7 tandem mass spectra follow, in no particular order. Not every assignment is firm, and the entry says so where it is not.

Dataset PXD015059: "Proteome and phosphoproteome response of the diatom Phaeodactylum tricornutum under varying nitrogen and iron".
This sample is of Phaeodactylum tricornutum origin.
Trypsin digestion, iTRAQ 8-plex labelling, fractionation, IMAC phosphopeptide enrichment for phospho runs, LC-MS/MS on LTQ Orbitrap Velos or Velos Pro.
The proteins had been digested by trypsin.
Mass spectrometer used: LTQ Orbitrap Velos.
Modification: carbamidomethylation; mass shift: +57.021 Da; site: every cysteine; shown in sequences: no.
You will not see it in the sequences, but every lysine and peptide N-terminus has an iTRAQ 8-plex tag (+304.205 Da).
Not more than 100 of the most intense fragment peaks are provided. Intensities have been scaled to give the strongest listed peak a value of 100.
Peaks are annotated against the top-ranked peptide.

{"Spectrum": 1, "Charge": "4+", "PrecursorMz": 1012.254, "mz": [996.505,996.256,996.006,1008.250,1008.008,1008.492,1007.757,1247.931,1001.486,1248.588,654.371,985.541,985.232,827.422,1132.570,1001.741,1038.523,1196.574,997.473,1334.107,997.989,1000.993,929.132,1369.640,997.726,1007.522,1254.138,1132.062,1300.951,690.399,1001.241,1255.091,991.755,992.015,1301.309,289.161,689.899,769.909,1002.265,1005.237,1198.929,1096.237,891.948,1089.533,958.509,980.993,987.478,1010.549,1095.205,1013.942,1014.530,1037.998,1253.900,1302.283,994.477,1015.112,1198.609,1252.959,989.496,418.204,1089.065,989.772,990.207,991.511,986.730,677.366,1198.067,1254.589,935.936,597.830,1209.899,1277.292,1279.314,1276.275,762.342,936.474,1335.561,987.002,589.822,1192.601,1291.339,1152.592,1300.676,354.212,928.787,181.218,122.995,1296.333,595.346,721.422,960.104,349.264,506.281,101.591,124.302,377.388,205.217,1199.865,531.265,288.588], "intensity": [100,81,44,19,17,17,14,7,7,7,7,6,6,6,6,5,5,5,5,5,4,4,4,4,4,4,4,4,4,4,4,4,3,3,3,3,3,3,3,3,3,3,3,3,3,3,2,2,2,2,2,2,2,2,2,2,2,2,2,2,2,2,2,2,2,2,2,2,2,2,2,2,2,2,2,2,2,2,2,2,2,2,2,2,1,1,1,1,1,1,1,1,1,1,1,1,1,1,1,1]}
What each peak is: 289.161 (y2); 418.204 (y3); 762.342 (y6); 1132.062 (y21++); 1196.574 (y22++); 1334.107 (y24++); 1369.640 (y25++); 1198.609 (y33+++); 354.212 (b3++); 597.830 (b8++); 654.371 (b9++); 689.899 (b10++); 769.909 (b11++); 827.422 (b12++); 891.948 (b13++); 928.787 (b23+++); 1014.530 (b26+++); 1095.205 (b28+++); 1252.959 (b32+++); 1000.993 (y18-NH3++); 690.399 (b3-NH3); 1007.522 (b6-NH3); 996.006 (precursor-CH4SO++++); 1007.757 (precursor-NH3++++); 996.256 (precursor-CH4SO++++ 13C); 996.505 (precursor-CH4SO++++ 13C2); 1001.486 (y18-NH3++ 13C); 1008.008 (precursor-NH3++++ 13C); 1008.250 (precursor-NH3++++ 13C2); 1008.492 (precursor-NH3++++ 13C3); 1132.570 (y21++ 13C)
Proposed peptide: M(ox)VRPGYGLLACDESTGTVGTRLESIGLENTEENR at M+1, strong, 85%

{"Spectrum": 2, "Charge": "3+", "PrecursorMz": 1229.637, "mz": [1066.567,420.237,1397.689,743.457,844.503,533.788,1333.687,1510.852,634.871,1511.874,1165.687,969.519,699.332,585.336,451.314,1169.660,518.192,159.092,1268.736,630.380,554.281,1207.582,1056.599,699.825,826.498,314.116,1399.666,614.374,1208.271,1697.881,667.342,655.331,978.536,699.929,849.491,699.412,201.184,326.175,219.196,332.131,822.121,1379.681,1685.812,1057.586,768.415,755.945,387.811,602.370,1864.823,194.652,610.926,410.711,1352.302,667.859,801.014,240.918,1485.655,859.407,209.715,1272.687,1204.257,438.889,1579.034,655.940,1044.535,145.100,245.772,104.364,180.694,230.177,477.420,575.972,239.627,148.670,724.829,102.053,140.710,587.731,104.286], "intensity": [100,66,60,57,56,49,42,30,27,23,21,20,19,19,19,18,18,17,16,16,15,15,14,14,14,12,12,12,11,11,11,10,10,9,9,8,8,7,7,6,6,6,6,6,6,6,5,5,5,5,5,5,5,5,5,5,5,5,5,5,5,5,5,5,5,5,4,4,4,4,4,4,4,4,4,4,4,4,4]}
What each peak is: 451.314 (y1); 614.374 (y2); 969.519 (y5); 1066.567 (y6); 533.788 (y6++); 1397.689 (y9); 420.237 (b1); 630.380 (b3); 743.457 (b4); 844.503 (b5); 1056.599 (b7); 1169.660 (b8); 1268.736 (b9); 1510.852 (b11); 1333.687 (y9-CH4SO); 1379.681 (y9-H2O); 826.498 (b5-H2O); 602.370 (a3); 554.281 (int. PDLVE); 102.053 (E immonium); 159.092 (W immonium)
Proposed peptide: DPLITPDLVEIWSEDFLPSM(ox)PPEEYK at M+2, strong, 95% / DPLITPDLVEIWSEDFLP(ox)SMPPEEYK at M+2, very weak, 5%
Positional isomers that this scan does not fully resolve.

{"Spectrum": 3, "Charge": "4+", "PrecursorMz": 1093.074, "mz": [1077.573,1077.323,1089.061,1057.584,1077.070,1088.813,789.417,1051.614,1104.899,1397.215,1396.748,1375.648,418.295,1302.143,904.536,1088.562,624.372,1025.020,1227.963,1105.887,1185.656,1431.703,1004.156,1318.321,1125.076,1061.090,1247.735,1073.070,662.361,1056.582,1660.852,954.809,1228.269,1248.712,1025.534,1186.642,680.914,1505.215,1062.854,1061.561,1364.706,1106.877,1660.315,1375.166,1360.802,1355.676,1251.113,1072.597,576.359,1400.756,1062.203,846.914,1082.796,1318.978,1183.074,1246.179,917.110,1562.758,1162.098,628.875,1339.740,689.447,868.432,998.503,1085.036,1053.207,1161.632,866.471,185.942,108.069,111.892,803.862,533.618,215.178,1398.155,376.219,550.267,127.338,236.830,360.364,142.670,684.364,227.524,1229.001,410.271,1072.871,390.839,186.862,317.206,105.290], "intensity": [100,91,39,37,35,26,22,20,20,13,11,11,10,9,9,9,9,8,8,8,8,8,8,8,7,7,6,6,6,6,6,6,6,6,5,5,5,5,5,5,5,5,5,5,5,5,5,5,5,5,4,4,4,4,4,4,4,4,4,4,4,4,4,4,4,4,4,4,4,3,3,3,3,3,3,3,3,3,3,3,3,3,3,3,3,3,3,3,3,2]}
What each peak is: 1057.584 (y9); 1185.656 (y10); 789.417 (y14++); 1025.020 (y19++); 1125.076 (y21++); 1251.113 (y23++); 998.503 (y27+++); 418.295 (b1); 576.359 (b3); 689.447 (b4); 904.536 (b6); 1051.614 (b7); 1061.561 (b27+++)
Proposed peptide: LSALSQFPILFIMTHDSIGLGEDGPTHQPIETLESLR at M+2, strong, 90%

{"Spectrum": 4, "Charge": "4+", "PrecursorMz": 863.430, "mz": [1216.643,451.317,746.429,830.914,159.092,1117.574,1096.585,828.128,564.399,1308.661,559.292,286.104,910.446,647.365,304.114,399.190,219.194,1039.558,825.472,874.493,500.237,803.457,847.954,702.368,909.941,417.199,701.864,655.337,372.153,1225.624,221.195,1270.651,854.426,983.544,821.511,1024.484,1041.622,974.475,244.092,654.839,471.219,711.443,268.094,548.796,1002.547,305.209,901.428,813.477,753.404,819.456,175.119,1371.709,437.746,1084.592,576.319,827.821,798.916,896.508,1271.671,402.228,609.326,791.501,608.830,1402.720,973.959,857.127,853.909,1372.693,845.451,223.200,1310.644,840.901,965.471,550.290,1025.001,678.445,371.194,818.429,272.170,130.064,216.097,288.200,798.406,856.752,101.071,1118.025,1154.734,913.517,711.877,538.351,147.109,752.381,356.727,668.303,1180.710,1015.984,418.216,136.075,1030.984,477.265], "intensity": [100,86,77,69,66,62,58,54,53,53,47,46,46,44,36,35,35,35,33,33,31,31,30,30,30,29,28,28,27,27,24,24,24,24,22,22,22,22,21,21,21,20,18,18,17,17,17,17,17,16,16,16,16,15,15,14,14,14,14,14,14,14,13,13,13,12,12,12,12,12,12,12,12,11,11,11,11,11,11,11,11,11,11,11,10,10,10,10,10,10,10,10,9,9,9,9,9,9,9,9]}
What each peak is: 451.317 (y1); 564.399 (y2); 711.443 (y3); 825.472 (y4); 896.508 (y5); 983.544 (y6); 1084.592 (y7); 1270.651 (y9); 1371.709 (y10); 909.941 (y15++); 973.959 (y16++); 1024.484 (y17++); 477.265 (b2); 576.319 (b3); 647.365 (b4); 746.429 (b5); 803.457 (b6); 874.493 (b7); 1002.547 (b8); 1117.574 (b9); 1216.643 (b10); 1402.720 (b11); 901.428 (y15-NH3++); 965.471 (y16-NH3++); 1015.984 (y17-NH3++); 244.092 (int. N(deam)GA); 101.071 (Q immonium); 159.092 (W immonium); 305.209 (cleaved tag); 910.446 (y15++ 13C)
Proposed peptide: GDVAVGAQDVWTQGN(deam)GAFTGETSANM(ox)LK at M+1, strong, 85%

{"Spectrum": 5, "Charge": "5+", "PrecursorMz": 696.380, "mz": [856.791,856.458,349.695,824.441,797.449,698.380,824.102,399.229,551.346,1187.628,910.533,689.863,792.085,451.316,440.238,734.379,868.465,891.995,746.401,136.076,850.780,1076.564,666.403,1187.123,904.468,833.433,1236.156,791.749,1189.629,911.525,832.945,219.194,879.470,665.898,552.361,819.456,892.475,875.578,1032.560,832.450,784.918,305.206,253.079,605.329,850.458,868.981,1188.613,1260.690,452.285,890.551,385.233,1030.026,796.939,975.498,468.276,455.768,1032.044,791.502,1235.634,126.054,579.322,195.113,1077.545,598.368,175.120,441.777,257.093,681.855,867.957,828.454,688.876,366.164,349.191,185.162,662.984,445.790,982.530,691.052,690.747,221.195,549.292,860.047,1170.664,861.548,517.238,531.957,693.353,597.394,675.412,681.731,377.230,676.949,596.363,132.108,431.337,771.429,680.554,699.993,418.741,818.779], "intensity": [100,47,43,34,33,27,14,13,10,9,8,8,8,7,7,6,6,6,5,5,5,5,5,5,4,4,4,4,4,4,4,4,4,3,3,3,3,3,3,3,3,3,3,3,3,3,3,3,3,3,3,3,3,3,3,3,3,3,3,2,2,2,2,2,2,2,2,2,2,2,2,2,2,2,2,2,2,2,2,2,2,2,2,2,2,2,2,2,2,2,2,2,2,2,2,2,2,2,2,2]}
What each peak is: 175.120 (y1); 605.329 (y5); 734.379 (y6); 833.433 (y7); 904.468 (y8); 975.498 (y9); 1076.564 (y10); 1189.629 (y11); 1260.690 (y12); 1032.044 (y20++); 1187.628 (y23++); 792.085 (y23+++); 1236.156 (y24++); 824.441 (y24+++); 856.791 (y25+++); 452.285 (b1); 551.346 (b2); 698.380 (b3); 797.449 (b4); 910.533 (b5); 1032.560 (b17-NH3++); 195.113 (int. PP)
Proposed peptide: FVM(ox)VIPPPN(deam)VTGSLHLGHALTAAVEDTLTR, weak, 60% / FVM(ox)VIPPPNVTGSLHLGHALTAAVEDTLTR at M+1, very weak, 10%
Either deamidation, or the instrument picked a heavier isotope.

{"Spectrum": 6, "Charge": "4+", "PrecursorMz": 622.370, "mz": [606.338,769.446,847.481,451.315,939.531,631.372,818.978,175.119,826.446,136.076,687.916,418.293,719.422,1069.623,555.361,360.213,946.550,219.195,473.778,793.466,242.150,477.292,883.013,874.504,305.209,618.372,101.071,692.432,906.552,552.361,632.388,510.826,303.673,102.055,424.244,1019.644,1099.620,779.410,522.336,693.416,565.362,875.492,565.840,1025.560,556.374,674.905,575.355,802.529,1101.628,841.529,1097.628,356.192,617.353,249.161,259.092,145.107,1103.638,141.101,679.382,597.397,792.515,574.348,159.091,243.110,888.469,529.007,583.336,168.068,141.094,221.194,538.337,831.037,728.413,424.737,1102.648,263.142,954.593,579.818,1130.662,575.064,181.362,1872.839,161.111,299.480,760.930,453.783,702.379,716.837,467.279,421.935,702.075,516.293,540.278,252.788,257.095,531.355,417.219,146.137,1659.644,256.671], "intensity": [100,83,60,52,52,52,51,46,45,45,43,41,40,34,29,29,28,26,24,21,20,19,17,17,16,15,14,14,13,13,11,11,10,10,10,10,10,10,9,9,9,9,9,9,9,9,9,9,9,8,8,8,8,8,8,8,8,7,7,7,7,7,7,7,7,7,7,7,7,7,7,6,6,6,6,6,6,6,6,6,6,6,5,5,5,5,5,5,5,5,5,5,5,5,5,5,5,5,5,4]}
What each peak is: 175.119 (y1); 555.361 (y5); 793.466 (y7); 906.552 (y8); 453.783 (y8++); 1019.644 (y9); 574.348 (y10++); 631.372 (y11++); 687.916 (y12++); 769.446 (y13++); 818.978 (y14++); 883.013 (y15++); 477.292 (b2); 606.338 (b3); 719.422 (b4); 847.481 (b5); 946.550 (b6); 538.337 (y5-NH3); 1130.662 (y10-NH3); 565.840 (y10-NH3++); 760.930 (y13-NH3++); 874.504 (y15-NH3++); 617.353 (precursor-NH3++++); 242.150 (int. LQ); 243.110 (int. NQ); 356.192 (int. LNQ); 101.071 (Q immonium); 102.055 (E immonium); 136.076 (Y immonium)
Proposed peptide: TAELQVYLNQLITHPIVAR at M+3, very strong, 99%

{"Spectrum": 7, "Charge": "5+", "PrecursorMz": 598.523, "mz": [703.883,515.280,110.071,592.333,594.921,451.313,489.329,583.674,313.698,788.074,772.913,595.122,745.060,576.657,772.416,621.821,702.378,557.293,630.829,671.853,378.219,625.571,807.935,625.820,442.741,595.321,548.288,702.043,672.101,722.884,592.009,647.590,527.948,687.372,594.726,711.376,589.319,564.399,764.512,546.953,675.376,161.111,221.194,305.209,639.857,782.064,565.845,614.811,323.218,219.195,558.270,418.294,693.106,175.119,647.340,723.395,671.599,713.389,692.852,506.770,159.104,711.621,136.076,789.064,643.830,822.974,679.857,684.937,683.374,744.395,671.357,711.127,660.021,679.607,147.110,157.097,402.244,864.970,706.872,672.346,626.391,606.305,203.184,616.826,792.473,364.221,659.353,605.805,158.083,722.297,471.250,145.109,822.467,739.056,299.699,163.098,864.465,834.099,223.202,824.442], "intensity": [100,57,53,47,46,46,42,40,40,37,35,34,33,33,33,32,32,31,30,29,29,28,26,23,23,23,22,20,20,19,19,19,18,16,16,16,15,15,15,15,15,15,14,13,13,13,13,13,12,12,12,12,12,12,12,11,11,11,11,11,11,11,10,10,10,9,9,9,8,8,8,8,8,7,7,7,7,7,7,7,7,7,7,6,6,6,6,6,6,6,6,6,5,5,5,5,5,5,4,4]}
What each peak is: 175.119 (y1); 402.244 (y3); 639.857 (y9++); 675.376 (y10++); 703.883 (y11++); 772.416 (y12++); 515.280 (y12+++); 807.935 (y13++); 864.465 (y14++); 576.657 (y14+++); 659.353 (y16+++); 702.043 (y18+++); 745.060 (y19+++); 788.074 (y20+++); 418.294 (b1); 489.329 (b2); 626.391 (b3); 313.698 (b3++); 378.219 (b4++); 442.741 (b5++); 471.250 (b6++); 506.770 (b7++); 557.293 (b8++); 630.829 (b9++); 687.372 (b10++); 722.884 (b11++); 527.948 (b12+++); 546.953 (b13+++); 824.442 (b19+++); 548.288 (b8-H2O++); 621.821 (b9-H2O++); 594.726 (precursor-H2O^5); 594.921 (precursor-NH3^5); 110.071 (H immonium); 305.209 (cleaved tag); 595.122 (precursor-NH3^5 13C); 595.321 (precursor-NH3^5 13C2); 702.378 (y18+++ 13C); 772.913 (y12++ 13C); 864.970 (y14++ 13C)
Proposed peptide: IAHEEGATFIAHGATGKGNDQVR at M+1, very strong, 99%